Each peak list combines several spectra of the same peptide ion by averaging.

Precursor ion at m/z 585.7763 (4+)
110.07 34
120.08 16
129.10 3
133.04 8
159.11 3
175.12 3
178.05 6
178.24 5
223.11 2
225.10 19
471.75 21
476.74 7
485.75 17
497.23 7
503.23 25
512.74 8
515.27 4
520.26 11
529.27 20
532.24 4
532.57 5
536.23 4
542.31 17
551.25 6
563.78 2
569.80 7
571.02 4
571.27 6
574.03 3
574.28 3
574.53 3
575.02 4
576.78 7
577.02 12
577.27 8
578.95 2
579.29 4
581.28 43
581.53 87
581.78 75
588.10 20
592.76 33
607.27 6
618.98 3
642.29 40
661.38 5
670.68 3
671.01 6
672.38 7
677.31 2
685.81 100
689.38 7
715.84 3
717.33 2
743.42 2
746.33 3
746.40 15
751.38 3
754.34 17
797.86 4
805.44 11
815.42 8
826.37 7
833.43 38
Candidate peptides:
1. RGLTGGFGSHSVC[+57.0215]GGFRAGSC[+57.0215]GR (prob. 0.99)
Modifications: carbamidomethylation on C13 and carbamidomethylation on C21
Formula: C95H150N36O30S2
Theoretical neutral mass: 2339.0760 Da
Explained intensity: 82%
Bonds covered: 12 of 22
Order not shown by the fragments: R1-G6, F16-R17, G19-G22
Peak assignments: y1 +R (175.12); y5 (536.23); y6 +A (607.27); y10(2+) (512.74); y11(2+) +C[+57.0215] (592.76); y12(2+) +V (642.29); y13(2+) +S (685.81); y14(2+) +H (754.34); y14(3+) (503.23); y15(2+) +S (797.86); y15(3+) (532.24); y16(2+) +G (826.37); y16(3+) (551.25); b6 (542.31); b7 +F (689.38); b8 +G (746.40); b9 +S (833.43); b10(2+) +H (485.75); b11(2+) +S (529.27); b15(2+) (715.84); b9-H2O (815.42); b10-H2O(2+) (476.74); b11-H2O(2+) (520.26); b12-H2O(2+) (569.80); a7 (661.38); a9 (805.44); prec-H2O(4+) (581.28); prec-NH3(4+) (581.53); SH internal (225.10); imm H (110.07); imm F (120.08); imm C(cam) (133.04); y15(3+) M+1 (532.57); prec-NH3(4+) M+1 (581.78)

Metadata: The sample derives from Homo sapiens. Ion dissociation was performed by HCD.